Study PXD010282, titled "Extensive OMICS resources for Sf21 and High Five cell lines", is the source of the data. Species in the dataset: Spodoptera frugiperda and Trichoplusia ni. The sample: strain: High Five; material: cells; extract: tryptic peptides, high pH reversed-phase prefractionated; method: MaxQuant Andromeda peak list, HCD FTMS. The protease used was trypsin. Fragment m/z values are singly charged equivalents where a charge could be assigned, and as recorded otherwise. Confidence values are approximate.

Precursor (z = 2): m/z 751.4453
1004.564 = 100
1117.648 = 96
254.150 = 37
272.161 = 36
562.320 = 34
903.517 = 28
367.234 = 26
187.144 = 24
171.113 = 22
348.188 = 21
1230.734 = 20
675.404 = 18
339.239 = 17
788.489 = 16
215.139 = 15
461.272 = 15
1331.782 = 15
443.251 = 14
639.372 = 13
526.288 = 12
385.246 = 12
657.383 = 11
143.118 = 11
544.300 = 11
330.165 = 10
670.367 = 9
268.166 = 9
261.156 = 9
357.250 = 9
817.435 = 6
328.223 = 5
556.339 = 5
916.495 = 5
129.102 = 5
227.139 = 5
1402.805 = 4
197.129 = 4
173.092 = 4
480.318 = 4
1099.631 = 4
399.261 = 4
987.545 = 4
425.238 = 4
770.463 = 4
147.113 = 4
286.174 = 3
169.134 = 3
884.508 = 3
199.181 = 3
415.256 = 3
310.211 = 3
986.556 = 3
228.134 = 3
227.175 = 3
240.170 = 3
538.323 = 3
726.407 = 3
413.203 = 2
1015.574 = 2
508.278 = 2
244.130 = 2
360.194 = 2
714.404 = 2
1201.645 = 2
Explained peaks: 147.113 y1 +K, 261.156 y2 +N, 348.188 y3 +S, 461.272 y4 +L, 562.320 y5 +T, 675.404 y6 +I, 788.489 y7 +L, 903.517 y8 +D, 1004.564 y9 +T, 1117.648 y10 +I, 1230.734 y11 +I, 1331.782 y12 +T, 1402.805 y13 +A, 171.113 b2 +VA, 272.161 b3 +T, 385.246 b4 +I, 714.404 b7 +ITD, 129.102 y1-H2O, 244.130 y2-NH3, 986.556 y9-H2O, 987.545 y9-NH3, 1099.631 y10-H2O, 254.150 b3-H2O, 367.234 b4-H2O, 480.318 b5-H2O, 143.118 a2, 357.250 a4, 173.092 internal AT, 187.144 internal TI-CO, 197.129 internal TI-H2O, 199.181 internal II-CO, 215.139 internal TI, 227.175 internal II, 268.166 internal ATI-H2O, 286.174 internal ATI, 310.211 internal TII-H2O, 328.223 internal TII, 330.165 internal ITD, 399.261 internal ATII, 415.256 internal ITLS, 443.251 internal IITD
Likeliest peptide: VATIITDLITLSNK, near certain, 99%
Intensity explained: 84%
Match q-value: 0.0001
Neutral mass: 1500.876 Da
Residues the ladder does not order: none